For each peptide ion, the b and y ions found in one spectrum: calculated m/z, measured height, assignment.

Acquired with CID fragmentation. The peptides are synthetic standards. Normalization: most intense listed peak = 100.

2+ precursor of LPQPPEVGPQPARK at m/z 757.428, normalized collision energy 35
339.203 4 b3
436.255 2 b4
471.304 7 y4
539.804 4 y10(2+)
588.330 100 y11(2+)
652.359 5 y12(2+)
662.351 5 b6
684.375 9 b13(2+)
696.415 5 y6
700.886 35 y13(2+)
753.437 1 y7
818.441 2 b8
852.505 9 y8
981.548 2 y9
1043.552 7 b10
1078.600 13 y10
1175.653 57 y11
1303.712 5 y12

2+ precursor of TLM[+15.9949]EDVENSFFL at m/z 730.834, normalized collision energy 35
279.170 31 y2
426.239 6 y3
513.271 19 y4
606.244 16 b5
627.314 31 y5
705.312 74 b6
756.356 72 y6
834.355 35 b7
855.425 6 y7
948.398 26 b8
970.452 3 y8
1035.430 12 b9
1182.498 100 b10
1329.567 6 b11

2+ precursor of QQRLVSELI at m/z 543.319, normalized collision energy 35
245.186 13 y2
356.709 2 b6(2+)
374.229 2 y3
413.226 5 b3
421.230 24 b7(2+)
461.261 11 y4
477.772 100 b8(2+)
479.290 2 y8(2+)
526.310 6 b4
560.329 1 y5
625.378 18 b5
712.410 4 b6
829.514 3 y7
841.453 17 b7
954.537 6 b8

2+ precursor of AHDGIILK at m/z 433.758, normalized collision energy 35
147.113 8 y1
209.103 52 b2
260.197 8 y2
304.164 1 b6(2+)
324.130 11 b3
360.706 2 b7(2+)
373.281 5 y3
381.152 2 b4
398.240 72 y7(2+)
494.236 6 b5
543.386 23 y5
607.320 19 b6
658.413 100 y6
720.404 20 b7

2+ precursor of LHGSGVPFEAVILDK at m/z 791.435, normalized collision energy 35
251.150 16 b2
262.140 2 y2
308.172 3 b3
375.224 5 y3
395.204 2 b4
452.225 3 b5
488.308 9 y4
498.251 2 b10(2+)
516.292 5 y9(2+)
547.785 2 b11(2+)
551.294 52 b6
587.376 3 y5
658.413 5 y6
734.893 31 y14(2+)
924.457 2 b9
934.524 1 y8
995.495 3 b10
1031.577 100 y9
1094.563 8 b11
1130.646 5 y10
1187.667 9 y11
1207.647 7 b12
1274.699 8 y12
1320.731 4 b13
1331.721 55 y13
1435.758 4 b14

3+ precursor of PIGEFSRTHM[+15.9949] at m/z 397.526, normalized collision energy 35
166.053 10 y1
211.144 10 b2
490.716 100 y8(2+)
513.262 22 b9(2+)
547.258 49 y9(2+)
560.261 18 y4

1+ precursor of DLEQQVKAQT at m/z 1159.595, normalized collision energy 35
358.161 2 b3
447.256 17 y4
486.219 5 b4
546.325 8 y5
614.278 15 b5
674.383 3 y6
713.346 51 b6
802.442 6 y7
841.441 5 b7
912.479 82 b8
931.484 4 y8
1040.537 100 b9
1044.568 19 y9

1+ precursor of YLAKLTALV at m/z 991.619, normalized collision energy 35
348.192 2 b3
476.287 4 b4
589.371 12 b5
644.434 10 y6
690.419 11 b6
715.471 3 y7
761.456 36 b7
874.540 100 b8